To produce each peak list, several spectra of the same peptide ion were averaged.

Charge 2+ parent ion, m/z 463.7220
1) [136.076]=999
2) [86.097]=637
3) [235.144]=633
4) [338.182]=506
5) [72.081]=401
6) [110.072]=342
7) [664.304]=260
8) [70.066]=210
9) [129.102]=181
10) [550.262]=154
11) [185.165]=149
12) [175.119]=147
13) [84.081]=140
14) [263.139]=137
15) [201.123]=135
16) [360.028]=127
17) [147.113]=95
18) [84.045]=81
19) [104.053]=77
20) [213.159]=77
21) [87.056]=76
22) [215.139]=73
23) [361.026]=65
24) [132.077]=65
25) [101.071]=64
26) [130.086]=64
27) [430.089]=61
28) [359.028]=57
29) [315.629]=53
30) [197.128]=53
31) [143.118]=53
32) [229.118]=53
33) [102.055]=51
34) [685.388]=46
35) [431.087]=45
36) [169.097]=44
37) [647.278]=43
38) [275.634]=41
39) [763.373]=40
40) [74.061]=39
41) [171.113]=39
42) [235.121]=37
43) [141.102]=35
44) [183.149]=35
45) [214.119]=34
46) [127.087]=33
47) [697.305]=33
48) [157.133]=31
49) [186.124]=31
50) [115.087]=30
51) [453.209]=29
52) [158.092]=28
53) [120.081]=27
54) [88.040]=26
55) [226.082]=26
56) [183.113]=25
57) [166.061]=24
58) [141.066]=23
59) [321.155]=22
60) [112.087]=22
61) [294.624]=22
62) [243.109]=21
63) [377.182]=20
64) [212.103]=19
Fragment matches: 70.066 is imm P | 72.081 is imm V | 87.056 is imm N | 88.040 is imm D | 112.087 is imm R-NH3 | 136.076 is imm Y | 158.092 is y1-NH3 | 175.119 is y1 | 186.124 is internal-VN-CO | 212.103 is internal-NP | 214.119 is internal-VN | 235.144 is a2 | 263.139 is b2 | 275.634 is y4++ | 321.155 is y2-NH3 | 338.182 is y2 | 377.182 is b3 | 453.209 is y3 | 550.262 is y4 | 647.278 is y5-NH3 | 664.304 is y5 | 763.373 is y6
Peptide: YVNPDYR (high, 99%)
Mods: none
Chemical formula: C42H59N11O13
Intensity explained: 54%
Bonds covered: 6 of 6
From protein: o-succinylbenzoate synthase (menC, P29208)
Taxon: Escherichia coli
Residues whose order the peaks leave open: none

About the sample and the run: Species sampled: Escherichia coli. Note that fragmentation was by HCD.